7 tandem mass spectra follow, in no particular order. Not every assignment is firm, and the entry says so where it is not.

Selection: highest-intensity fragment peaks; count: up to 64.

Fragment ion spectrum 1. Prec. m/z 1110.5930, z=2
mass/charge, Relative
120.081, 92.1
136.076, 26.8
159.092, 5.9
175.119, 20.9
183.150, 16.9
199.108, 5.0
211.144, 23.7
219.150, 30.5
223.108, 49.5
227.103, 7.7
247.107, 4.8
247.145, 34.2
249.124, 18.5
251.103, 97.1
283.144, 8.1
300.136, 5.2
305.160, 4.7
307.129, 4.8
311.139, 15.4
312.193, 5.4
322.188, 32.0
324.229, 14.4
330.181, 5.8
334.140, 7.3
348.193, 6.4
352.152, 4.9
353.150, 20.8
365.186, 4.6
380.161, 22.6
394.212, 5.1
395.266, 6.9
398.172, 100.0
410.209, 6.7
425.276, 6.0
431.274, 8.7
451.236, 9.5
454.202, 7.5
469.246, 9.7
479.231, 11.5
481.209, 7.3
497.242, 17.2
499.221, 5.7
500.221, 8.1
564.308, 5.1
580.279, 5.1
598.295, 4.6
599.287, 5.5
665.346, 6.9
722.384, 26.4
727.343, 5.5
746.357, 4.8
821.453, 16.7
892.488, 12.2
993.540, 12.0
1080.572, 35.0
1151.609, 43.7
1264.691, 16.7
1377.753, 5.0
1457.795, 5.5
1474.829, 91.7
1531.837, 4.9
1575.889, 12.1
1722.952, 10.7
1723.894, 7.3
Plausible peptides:
- SYFVFTPLLASTAVGTLEFR selected as M+1	near certain
Matched intensity: 87%
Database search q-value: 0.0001
Fragment annotation:
F immonium: 120.081
Y immonium: 136.076
y1: 175.119
int. PL-CO: 183.150
int. TP: 199.108
int. PL: 211.144
int. FV-CO: 219.150
a2: 223.108
int. FV: 247.145
int. FT: 249.124
b2: 251.103
int. YF-CO: 283.144
y2-NH3: 305.160
int. YF: 311.139
int. TPL: 312.193
y2: 322.188
int. PLL: 324.229
int. VFT-H2O: 330.181
int. VFT: 348.193
b3-H2O: 380.161
int. FVF: 394.212
int. PLLA: 395.266
b3: 398.172
int. YFV: 410.209
int. TPLL: 425.276
y3: 451.236
a4: 469.246
b4-H2O: 479.231
b4: 497.242
y6: 722.384
b6-H2O: 727.343
y7: 821.453
y8: 892.488
y9: 993.540
y10: 1080.572
y11: 1151.609
y12: 1264.691
y14-NH3: 1457.795
y14: 1474.829
y15: 1575.889
y16: 1722.952

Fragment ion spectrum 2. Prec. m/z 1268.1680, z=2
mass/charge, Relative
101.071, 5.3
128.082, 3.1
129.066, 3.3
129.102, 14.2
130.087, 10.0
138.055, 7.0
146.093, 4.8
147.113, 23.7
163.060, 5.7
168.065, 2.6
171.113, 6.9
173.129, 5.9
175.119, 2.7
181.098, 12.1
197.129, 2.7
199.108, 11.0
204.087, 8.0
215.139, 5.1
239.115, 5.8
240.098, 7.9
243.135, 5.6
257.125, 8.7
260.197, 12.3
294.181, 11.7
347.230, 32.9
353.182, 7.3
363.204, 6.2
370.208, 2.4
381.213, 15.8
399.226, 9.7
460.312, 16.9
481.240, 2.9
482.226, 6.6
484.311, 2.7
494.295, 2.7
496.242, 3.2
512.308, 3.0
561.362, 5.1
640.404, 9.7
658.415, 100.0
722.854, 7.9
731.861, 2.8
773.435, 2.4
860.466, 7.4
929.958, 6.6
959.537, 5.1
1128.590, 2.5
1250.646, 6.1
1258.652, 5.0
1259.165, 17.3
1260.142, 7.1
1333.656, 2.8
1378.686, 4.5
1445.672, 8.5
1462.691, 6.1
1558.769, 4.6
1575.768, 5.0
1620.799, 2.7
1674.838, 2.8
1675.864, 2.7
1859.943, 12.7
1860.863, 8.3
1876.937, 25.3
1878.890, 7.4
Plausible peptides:
- QQLESYISRVEEIVSDPTLSLK selected as M+1	near certain
Matched intensity: 75%
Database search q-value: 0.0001
Fragment annotation:
a1: 101.071
y1-H2O: 129.102
y1-NH3: 130.087
y1: 147.113
int. PT-CO: 171.113
int. PT-H2O: 181.098
int. TL-H2O: 197.129
int. PT: 199.108
int. TL: 215.139
b2-H2O: 239.115
b2-NH3: 240.098
int. LE: 243.135
b2: 257.125
y2: 260.197
y3: 347.230
b3-NH3: 353.182
b3: 370.208
int. PTLS: 399.226
y4: 460.312
b4-H2O: 481.240
b4-NH3: 482.226
int. PTLSL: 512.308
y5: 561.362
y6-H2O: 640.404
y6: 658.415
b12-H2O(2+): 722.854
b12(2+): 731.861
y7: 773.435
y8: 860.466
b16-H2O(2+): 929.958
y9: 959.537
precursor-H2O(2+): 1258.652
precursor-NH3(2+): 1259.165
b11: 1333.656
b12-NH3: 1445.672
b12: 1462.691
b13-NH3: 1558.769
b14: 1674.838
b16: 1876.937

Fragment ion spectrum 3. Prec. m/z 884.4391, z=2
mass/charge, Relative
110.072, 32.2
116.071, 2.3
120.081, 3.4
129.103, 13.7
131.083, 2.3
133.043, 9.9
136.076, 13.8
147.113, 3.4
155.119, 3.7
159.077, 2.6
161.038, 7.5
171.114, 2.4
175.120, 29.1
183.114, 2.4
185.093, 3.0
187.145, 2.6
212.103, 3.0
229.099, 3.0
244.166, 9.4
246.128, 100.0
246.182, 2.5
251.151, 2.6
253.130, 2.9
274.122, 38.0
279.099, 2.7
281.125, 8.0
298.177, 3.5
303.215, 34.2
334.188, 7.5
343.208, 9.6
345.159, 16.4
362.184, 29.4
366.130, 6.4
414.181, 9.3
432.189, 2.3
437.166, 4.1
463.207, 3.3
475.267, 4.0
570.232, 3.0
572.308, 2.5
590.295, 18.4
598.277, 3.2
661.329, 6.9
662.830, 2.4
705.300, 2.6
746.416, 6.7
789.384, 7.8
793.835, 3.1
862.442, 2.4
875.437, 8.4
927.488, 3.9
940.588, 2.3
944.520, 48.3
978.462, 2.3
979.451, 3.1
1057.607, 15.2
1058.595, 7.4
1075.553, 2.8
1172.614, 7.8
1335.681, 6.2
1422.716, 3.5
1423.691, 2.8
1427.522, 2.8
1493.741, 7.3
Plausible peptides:
- C[Carbamidomethyl]IASYDLPTSLQDKR selected as M+1	near certain
Matched intensity: 61%
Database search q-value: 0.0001
Fragment annotation:
int. AS-CO: 131.083
a1: 133.043
Y immonium: 136.076
int. AS: 159.077
y1: 175.120
a2: 246.128
b2: 274.122
int. YD: 279.099
y2: 303.215
b3: 345.159
int. SYD: 366.130
b4-H2O: 414.181
b4: 432.189
int. ASYD: 437.166
y6: 746.416
precursor-NH3(2+): 875.437
y8-NH3: 927.488
y8: 944.520
y9: 1057.607
y10: 1172.614
y11: 1335.681
y12: 1422.716
y13: 1493.741

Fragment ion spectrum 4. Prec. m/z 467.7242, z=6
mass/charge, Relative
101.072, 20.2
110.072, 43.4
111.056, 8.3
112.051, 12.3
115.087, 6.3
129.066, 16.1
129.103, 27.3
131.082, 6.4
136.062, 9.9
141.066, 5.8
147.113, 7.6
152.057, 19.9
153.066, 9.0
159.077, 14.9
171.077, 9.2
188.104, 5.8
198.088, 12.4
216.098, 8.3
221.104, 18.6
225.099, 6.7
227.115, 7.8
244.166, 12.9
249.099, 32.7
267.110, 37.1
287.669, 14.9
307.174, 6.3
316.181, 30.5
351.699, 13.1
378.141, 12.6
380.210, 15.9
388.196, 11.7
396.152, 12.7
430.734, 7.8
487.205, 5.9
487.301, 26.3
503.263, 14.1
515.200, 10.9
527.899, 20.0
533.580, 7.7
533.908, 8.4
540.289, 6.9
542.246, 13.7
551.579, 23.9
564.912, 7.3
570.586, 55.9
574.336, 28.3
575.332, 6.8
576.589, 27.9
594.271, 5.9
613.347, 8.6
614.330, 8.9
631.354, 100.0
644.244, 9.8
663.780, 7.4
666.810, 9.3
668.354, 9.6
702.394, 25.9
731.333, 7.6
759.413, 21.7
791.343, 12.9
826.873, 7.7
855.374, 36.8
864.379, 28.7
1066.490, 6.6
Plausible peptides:
- EHEHESSSHQRPTGAGVNTGAGSSRPK selected as M+1	likely
- EHEHESSSHQRPTGAGVN[Deamidated]TGAGSSRPK	long shot
The extra dalton could be deamidation or an isotope peak.
Fragment annotation under the best match:
Q immonium: 101.072
H immonium: 110.072
int. GA: 129.066
y1-H2O: 129.103
int. TG-CO: 131.082
int. TG-H2O: 141.066
y1: 147.113
int. TG: 159.077
int. NT-CO: 188.104
int. NT-H2O: 198.088
int. NT: 216.098
int. SH: 225.099
y2: 244.166
b2-H2O: 249.099
b2: 267.110
y5(2+): 287.669
y6-H2O(2+): 307.174
y6(2+): 316.181
y7(2+): 351.699
b3-H2O: 378.141
y8(2+): 380.210
int. GSSR: 388.196
b3: 396.152
y9(2+): 430.734
y4: 487.301
b4-H2O: 515.200
b14(3+): 533.908
y5: 574.336
b16(3+): 576.589
y6-H2O: 613.347
y6-NH3: 614.330
y6: 631.354
b5-H2O: 644.244
b11-H2O(2+): 663.780
y7: 702.394
y8: 759.413
b14-H2O(2+): 791.343
b16-H2O(2+): 855.374
b16(2+): 864.379

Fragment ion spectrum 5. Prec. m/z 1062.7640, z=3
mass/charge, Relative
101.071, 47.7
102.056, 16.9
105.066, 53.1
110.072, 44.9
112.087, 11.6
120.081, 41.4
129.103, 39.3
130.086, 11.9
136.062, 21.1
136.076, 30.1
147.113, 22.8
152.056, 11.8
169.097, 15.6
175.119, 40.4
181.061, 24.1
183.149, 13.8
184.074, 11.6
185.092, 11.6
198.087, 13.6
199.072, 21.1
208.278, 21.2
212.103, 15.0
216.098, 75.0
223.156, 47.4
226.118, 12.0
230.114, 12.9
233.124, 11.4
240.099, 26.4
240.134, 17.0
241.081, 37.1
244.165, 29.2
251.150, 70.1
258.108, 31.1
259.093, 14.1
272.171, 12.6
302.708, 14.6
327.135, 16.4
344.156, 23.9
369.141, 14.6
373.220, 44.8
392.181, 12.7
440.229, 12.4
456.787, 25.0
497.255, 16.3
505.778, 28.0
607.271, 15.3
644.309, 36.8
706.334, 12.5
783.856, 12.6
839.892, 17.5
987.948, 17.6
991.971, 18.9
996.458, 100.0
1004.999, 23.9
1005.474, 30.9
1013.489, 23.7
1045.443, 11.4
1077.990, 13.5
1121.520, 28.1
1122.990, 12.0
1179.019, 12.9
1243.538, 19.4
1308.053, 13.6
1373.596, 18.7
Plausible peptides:
- SQQEEEDSYPSELYDMYGGPGPNRNS[Phospho]R selected as M+1	near certain
Matched intensity: 38%
Fragment annotation:
Q immonium: 101.071
E immonium: 102.056
R-NH3 immonium: 112.087
Y immonium: 136.076
y1: 175.119
b2-H2O: 198.087
b2-NH3: 199.072
int. GGP: 212.103
b2: 216.098
b3-NH3: 327.135
b3: 344.156
int. LYD: 392.181
y8-H3PO4(2+): 440.229
y10-H3PO4(2+): 497.255
y12-H3PO4(2+): 644.309
y15-H3PO4(2+): 839.892
y18-H3PO4(2+): 996.458
y18(2+): 1045.443
y19-H3PO4(2+): 1077.990
y20-H3PO4(2+): 1121.520
y21-H3PO4(2+): 1179.019
y22-H3PO4(2+): 1243.538
y23-H3PO4(2+): 1308.053

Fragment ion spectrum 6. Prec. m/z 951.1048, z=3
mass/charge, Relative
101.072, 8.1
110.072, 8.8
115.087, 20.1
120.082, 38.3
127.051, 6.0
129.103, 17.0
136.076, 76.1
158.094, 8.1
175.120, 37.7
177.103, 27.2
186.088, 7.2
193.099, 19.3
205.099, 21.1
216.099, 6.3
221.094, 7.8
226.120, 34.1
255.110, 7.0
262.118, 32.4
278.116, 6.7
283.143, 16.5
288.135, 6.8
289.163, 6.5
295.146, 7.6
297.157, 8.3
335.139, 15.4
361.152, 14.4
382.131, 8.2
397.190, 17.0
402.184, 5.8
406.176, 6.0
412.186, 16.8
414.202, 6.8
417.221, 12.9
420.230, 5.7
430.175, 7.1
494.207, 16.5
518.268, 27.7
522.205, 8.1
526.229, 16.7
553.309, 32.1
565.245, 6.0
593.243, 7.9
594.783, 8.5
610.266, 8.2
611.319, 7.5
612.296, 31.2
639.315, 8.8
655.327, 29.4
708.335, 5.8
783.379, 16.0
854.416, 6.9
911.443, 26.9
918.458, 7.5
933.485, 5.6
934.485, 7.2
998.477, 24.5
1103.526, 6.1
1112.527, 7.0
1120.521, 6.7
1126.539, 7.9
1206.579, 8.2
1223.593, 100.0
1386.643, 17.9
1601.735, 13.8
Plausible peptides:
- GFGYNAPQADNLSQYPQSGAQHTQNR selected as M+2	very likely
Matched intensity: 72%
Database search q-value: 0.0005
Fragment annotation:
Q immonium: 101.072
H immonium: 110.072
F immonium: 120.082
Y immonium: 136.076
y1-NH3: 158.094
y1: 175.120
a2: 177.103
int. NA: 186.088
int. GY-CO: 193.099
b2: 205.099
int. SQ: 216.099
int. GY: 221.094
int. PQ: 226.120
b3: 262.118
int. YN: 278.116
y2: 289.163
int. APQ: 297.157
int. PQAD: 412.186
y3: 417.221
y4: 518.268
b5-NH3: 522.205
int. PQADN: 526.229
b6-NH3: 593.243
b6: 610.266
y11(2+): 612.296
y5: 655.327
y6: 783.379
y7: 854.416
y8: 911.443
y9: 998.477
y20(2+): 1120.521
y10: 1126.539
y11-NH3: 1206.579
y11: 1223.593
y12: 1386.643
y14: 1601.735

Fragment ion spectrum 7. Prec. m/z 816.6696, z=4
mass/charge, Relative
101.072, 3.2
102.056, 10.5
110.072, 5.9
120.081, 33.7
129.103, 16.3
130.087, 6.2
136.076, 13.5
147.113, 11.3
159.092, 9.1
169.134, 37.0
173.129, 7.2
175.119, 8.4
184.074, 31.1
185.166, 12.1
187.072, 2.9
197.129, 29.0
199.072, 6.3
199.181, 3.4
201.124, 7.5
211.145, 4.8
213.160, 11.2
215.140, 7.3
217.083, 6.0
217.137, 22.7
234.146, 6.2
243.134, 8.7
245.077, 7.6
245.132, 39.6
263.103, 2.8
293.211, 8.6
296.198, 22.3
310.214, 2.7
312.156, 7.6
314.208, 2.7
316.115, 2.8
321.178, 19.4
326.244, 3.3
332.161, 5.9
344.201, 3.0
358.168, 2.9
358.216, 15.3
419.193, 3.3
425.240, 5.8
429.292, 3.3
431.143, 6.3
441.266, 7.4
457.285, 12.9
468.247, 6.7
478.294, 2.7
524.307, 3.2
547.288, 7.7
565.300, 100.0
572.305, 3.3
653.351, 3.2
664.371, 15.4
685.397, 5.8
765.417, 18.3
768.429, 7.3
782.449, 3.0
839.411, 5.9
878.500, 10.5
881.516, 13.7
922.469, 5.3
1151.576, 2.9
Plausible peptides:
- LMLVLDPVPVVIEDADEFDGSELTVPFSSK selected as M+2	near certain
Matched intensity: 82%
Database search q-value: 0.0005
Fragment annotation:
E immonium: 102.056
F immonium: 120.081
y1-H2O: 129.103
y1-NH3: 130.087
y1: 147.113
int. PV-CO: 169.134
int. TV-CO: 173.129
int. LV-CO: 185.166
int. DA: 187.072
int. PV: 197.129
int. SE-H2O: 199.072
int. TV: 201.124
int. LV: 213.160
int. LT: 215.140
int. SE: 217.083
a2: 217.137
y2: 234.146
int. IE: 243.134
int. ED: 245.077
b2: 245.132
int. FD: 263.103
int. VPV: 296.198
int. DPV: 312.156
int. LTV: 314.208
int. EDA: 316.115
y3: 321.178
int. LVL: 326.244
int. PFS: 332.161
int. MLV: 344.201
b3: 358.216
int. PFSS: 419.193
int. VLDP: 425.240
a4: 429.292
int. EDAD: 431.143
b4: 457.285
y4: 468.247
y5-H2O: 547.288
y5: 565.300
int. PVVIED: 653.351
y6: 664.371
b6: 685.397
y7: 765.417
b7: 782.449
y8: 878.500
b8: 881.516

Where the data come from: The sample was obtained from Neurospora crassa. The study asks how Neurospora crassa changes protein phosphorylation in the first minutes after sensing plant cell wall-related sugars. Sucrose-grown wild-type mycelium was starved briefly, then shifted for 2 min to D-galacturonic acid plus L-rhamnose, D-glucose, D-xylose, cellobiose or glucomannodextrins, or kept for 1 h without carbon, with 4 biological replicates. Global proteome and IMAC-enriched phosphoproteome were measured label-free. The proteins were cleaved with trypsin. Measurements were performed with Q Exactive as the instrument.